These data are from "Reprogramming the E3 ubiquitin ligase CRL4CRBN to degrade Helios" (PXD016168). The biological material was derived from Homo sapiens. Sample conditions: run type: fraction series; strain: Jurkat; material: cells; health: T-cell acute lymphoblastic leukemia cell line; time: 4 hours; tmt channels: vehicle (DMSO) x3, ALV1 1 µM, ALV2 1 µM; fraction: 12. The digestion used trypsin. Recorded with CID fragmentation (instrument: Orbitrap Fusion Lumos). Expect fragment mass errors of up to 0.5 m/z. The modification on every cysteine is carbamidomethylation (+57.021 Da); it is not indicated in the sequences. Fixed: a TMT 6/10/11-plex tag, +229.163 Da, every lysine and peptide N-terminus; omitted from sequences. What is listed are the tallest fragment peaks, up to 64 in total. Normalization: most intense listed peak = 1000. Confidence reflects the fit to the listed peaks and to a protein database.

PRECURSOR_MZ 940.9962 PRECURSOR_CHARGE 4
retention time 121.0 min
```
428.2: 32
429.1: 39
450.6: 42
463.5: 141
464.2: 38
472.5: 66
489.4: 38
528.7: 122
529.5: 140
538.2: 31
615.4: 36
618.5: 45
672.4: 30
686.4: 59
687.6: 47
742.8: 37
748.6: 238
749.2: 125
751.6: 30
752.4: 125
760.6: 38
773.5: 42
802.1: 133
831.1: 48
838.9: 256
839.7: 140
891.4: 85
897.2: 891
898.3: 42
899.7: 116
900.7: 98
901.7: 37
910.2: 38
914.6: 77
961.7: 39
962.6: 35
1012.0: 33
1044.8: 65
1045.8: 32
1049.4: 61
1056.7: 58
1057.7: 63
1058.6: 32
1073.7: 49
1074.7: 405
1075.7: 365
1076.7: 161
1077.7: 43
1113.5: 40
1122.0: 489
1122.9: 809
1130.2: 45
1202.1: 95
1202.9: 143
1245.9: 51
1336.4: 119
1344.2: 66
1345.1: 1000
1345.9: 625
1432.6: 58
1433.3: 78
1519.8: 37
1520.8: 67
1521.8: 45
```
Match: ALNSASTSLPTSCPGSEPVPTHQQGQPALELK
Estimated probability: 90%
Alternatives: none close
Modified residues: only the fixed ones
Molecular formula: C156[13C]8H268N42[15N]2O54S
Theoretical neutral mass: 3759.9507 Da
Error: +1.3 ppm
Backbone bonds with an ion: 11 of 31
Order taken from the database: A1-S4, T7-S8, P10-C13, P14-G15, S16-V19, P20-Q26, P27-L29, L31-K32
Labelled peaks: 1122.0 is y19++, 1074.7 is b9, 838.9 is y13++, 748.6 is y19+++, 899.7 is y6, 1202.1 is y20++ or b22-H2O++, 1344.2 is y23++, 1044.8 is y17++, 1057.7 is b9-NH3, 686.4 is b5, 1056.7 is b9-H2O, 618.5 is y3, 450.6 is y6++, 773.5 is b6, 961.7 is b8, 489.4 is y2, 1519.8 is b13, 615.4 is b4, 1058.6 is b9-NH3 iso1